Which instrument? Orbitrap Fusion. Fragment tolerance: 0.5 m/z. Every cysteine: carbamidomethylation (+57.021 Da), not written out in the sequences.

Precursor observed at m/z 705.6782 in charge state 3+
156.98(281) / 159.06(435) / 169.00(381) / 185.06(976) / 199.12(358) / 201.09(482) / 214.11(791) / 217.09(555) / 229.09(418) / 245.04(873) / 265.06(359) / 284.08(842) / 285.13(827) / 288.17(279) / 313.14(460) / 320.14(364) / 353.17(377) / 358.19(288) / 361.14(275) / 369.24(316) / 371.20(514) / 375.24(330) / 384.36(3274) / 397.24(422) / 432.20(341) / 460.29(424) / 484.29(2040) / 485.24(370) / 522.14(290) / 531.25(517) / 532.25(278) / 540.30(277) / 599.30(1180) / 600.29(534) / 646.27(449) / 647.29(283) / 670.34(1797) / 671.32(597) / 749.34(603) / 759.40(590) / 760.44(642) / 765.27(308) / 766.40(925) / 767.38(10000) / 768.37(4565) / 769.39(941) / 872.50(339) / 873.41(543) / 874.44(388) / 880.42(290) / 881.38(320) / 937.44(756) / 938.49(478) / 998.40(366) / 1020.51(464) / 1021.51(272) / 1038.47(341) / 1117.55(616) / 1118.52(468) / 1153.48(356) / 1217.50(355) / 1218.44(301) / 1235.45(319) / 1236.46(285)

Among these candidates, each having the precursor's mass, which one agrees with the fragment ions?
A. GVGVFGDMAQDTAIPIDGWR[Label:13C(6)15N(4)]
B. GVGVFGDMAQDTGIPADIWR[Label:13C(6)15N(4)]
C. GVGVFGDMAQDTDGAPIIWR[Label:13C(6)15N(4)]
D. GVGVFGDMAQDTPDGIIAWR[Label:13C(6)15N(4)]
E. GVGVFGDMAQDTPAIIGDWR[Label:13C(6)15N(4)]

Answer: B
Matching the b and y ions to the spectrum gives 9 for A, 16 for B, 11 for C, 9 for D and 10 for E.

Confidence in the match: 0.99
Interpreted peaks: 767.38 y6; 768.37 y6+i; 384.36 y6^2; 484.29 y3; 670.34 y5; 599.30 y4; 185.06 y1; 214.11 b3; 937.44 y8; 749.34 y6-H2O; 671.32 y5+i; 600.29 y4+i; 371.20 y2; 938.49 y8+i; 313.14 b4; 159.06 imm W; 460.29 b5; 353.17 y2-H2O; 485.24 y3+i; 1153.48 y10; 1217.50 b13-H2O; 1038.47 y9; 1235.45 b13; 1218.44 b13-H2O+i; 880.42 y7; 1236.46 b13+i